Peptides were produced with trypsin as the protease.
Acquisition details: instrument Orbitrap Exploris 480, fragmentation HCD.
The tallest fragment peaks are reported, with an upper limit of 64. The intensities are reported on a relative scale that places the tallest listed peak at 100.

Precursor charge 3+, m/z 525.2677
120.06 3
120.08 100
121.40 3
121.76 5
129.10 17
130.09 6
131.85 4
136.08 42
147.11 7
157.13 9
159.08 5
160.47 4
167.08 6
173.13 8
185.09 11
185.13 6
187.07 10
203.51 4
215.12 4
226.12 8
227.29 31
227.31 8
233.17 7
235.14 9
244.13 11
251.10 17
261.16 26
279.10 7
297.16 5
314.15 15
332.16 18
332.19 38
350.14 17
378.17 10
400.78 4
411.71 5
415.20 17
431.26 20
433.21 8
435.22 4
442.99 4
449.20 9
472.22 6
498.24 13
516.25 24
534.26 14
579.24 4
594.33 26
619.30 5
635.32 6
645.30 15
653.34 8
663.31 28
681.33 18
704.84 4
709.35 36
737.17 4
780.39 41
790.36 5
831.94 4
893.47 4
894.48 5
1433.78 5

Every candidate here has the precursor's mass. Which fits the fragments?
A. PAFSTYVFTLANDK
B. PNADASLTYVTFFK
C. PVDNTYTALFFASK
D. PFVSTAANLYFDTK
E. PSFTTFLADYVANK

The answer is E. b and y ions matched to peaks: 1 for A, 1 for B, 1 for C, 1 for D and 13 for E.

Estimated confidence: near certain
Peak assignments:
- 120.08: imm. F
- 129.10: y1-H2O
- 130.09: y1-NH3
- 136.08: imm. Y
- 147.11: y1
- 157.13: int. LA-CO
- 159.08: int. AD-CO
- 167.08: b2-H2O
- 185.09: b2
- 185.13: int. LA
- 187.07: int. AD
- 244.13: y2-NH3
- 251.10: int. DY-CO
- 261.16: y2
- 279.10: int. DY
- 314.15: b3-H2O
- 332.16: b3
- 332.19: y3
- 350.14: int. ADY
- 378.17: int. DYV
- 415.20: b4-H2O
- 431.26: y4
- 433.21: b4
- 449.20: int. ADYV
- 516.25: b5-H2O
- 534.26: b5
- 594.33: y5
- 663.31: b6-H2O
- 681.33: b6
- 709.35: y6
- 780.39: y7
- 893.47: y8
- 894.48: y8 13C